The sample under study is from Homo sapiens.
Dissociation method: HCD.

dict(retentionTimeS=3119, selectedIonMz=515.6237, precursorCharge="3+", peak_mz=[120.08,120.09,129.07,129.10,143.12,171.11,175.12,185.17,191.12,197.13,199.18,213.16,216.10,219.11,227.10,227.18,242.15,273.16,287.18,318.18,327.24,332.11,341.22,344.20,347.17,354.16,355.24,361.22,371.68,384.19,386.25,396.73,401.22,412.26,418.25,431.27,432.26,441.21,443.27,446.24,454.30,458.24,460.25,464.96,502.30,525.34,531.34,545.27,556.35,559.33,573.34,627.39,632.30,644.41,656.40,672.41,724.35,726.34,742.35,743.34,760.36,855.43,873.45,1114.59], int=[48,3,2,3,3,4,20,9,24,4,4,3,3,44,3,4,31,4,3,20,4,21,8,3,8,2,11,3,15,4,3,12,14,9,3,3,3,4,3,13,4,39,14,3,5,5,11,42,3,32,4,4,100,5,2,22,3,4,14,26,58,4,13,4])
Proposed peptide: FAVIGALLQSSGPER
Probability correct: 0.99
Could also be: none found
Formula: C69H113N19O21
Theoretical neutral mass: 1543.8358 Da
Matched intensity: 80%
Protein: Large ribosomal subunit protein mL44 (MRPL44, Q9H9J2)
Peak labels:
175.12  y1 +R
401.22  y3 +PE
458.24  y4 +G
545.27  y5 +S
632.30  y6 +S
760.36  y7 +Q
873.45  y8 +L
1114.59  y11 +GAL
219.11  b2 +FA
318.18  b3 +V
431.27  b4 +I
559.33  b6 +GA
672.41  b7 +L
384.19  y3-NH3
441.21  y4-NH3
742.35  y7-H2O
743.34  y7-NH3
371.68  y7-H2O²⁺
191.12  a2
531.34  a6
644.41  a7
129.07  int(GA)
143.12  int(AV-CO)
171.11  int(AV)
185.17  int(VI-CO)
199.18  int(LL-CO)
213.16  int(VI)
216.10  int(QS)
227.10  int(PE)
227.18  int(LL)
242.15  int(LQ)
341.22  int(AVIG)
355.24  int(LLQ)
120.08  immonium F